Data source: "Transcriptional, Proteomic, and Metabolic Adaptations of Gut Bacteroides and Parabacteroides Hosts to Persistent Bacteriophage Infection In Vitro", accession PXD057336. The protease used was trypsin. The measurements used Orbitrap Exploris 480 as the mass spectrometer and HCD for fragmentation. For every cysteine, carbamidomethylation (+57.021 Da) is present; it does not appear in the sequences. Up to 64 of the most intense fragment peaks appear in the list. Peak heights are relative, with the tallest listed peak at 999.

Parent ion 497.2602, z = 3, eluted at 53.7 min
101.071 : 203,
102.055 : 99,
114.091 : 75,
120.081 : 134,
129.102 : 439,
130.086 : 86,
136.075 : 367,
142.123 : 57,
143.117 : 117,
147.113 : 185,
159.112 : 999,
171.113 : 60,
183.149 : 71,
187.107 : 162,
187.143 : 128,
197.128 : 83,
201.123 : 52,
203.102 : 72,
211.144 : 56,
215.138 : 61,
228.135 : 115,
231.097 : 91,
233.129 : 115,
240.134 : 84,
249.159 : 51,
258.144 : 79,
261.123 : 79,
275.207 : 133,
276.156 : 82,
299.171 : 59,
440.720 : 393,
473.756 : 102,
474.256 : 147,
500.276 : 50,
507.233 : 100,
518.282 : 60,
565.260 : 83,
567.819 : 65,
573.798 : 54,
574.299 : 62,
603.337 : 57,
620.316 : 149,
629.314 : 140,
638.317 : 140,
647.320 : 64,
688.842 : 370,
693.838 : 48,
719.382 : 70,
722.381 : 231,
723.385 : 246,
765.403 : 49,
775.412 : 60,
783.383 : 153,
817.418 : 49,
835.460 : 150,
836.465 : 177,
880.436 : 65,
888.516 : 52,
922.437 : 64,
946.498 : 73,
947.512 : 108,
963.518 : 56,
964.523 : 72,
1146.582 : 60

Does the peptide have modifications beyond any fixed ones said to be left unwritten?
No.

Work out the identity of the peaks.
147.113,y1 +K
276.156,y2 +E
203.102,y3^2 +E
518.282,y4 +I
647.320,y5 +E
775.412,y6 +K
888.516,y7 +L
1146.582,y9 +EE
573.798,y9^2
638.317,y10^2 +E
688.842,y11^2 +T
215.138,b2 +LT
129.102,y1-H2O
130.086,y1-NH3
258.144,y2-H2O
500.276,y4-H2O
629.314,y5-H2O
197.128,b2-H2O
187.143,a2
102.055,immonium E
574.299,y9^2 13C

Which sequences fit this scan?
LTEEELKEIEEK (confidence 0.99)
Likely co-fragmented peptide: LPYLANM(+15.99)R, charge 2, m/z 497.26; its peaks: b2 211.144, y4 507.233, y5 620.316, y6 783.383, y7 880.436